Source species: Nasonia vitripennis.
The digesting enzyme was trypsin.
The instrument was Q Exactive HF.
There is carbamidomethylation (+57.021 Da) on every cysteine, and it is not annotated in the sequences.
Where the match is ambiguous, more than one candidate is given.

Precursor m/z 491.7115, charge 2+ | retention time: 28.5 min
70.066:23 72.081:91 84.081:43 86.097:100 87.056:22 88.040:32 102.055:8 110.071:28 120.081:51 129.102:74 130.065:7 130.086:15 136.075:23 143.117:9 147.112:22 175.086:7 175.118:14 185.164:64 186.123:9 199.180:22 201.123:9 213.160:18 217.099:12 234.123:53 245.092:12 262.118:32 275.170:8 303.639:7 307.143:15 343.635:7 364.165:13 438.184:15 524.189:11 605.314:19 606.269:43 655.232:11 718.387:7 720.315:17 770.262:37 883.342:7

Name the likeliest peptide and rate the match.
VLDMCCGK
Match probability: 99%
Other candidates: none close

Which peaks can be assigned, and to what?
ion	m/z
y1	147.11
y3	364.17
y4	524.19
y5	655.23
y6	770.26
y7	883.34
b2	213.16
y1-H2O	129.10
y1-NH3	130.09
y2-H2O	186.12
a2	185.16
imm(V)	72.08
imm(K-NH3)	84.08
imm(L/I)	86.10
imm(D)	88.04

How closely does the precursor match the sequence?
We calculate m/z 491.7114, so the error is +0.3 ppm.

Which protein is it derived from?
mRNA cap guanine-N(7) methyltransferase (100118581, A0A7M7G3C9), residues 165 to 172.

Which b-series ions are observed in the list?
b2.